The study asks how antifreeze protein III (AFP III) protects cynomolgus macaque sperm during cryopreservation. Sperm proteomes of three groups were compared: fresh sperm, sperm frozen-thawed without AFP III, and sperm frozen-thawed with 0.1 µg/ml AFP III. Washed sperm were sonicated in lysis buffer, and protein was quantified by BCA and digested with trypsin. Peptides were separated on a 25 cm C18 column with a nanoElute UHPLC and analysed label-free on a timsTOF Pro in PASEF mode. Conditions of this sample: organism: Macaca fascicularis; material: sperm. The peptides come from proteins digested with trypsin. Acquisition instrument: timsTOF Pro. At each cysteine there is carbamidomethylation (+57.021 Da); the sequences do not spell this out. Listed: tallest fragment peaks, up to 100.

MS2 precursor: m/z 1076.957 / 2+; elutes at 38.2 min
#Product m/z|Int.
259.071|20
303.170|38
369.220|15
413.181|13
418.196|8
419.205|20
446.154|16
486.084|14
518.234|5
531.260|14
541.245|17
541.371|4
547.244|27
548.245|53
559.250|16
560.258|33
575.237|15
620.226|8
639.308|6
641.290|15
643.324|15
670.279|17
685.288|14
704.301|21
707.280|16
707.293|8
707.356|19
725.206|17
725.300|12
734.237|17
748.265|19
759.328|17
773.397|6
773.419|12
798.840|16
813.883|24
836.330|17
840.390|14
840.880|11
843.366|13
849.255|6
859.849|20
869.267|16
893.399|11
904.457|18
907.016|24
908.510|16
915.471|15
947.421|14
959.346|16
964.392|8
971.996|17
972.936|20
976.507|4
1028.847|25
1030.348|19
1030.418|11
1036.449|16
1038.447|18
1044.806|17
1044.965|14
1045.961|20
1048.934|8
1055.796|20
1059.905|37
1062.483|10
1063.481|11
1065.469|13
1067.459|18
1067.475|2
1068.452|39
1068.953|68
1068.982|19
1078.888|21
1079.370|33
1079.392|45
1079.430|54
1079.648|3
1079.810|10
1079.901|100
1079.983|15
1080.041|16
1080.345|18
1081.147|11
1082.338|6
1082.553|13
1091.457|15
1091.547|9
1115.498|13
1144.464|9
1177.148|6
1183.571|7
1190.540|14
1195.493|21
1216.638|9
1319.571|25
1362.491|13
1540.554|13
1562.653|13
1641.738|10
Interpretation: EMGQLQM(ox)EQCELLEDQR
Posterior probability: 0.85
Modified residues: oxidation on M7; Intensity explained: 21%; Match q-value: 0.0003; Precursor neutral mass: 2151.899 Da; Order not shown by the fragments: E1-L5, Q6-M7, C10-E11, Q16-R17
Fragment matches: 303.170 y2 | 418.196 y3 | 547.244 y4 | 773.419 y6 | 1062.483 y8 | 1190.540 y9 | 1319.571 y10 | 559.250 b5 | 1091.457 b9 | 725.300 y11-NH3++ | 541.245 b5-H2O | 670.279 b6-NH3 | 1362.491 b11-H2O | 531.260 a5 | 1044.965 p-CH4SO++ | 1068.452 p-NH3++ | 1063.481 y8 isotope | 1068.953 p-NH3++ isotope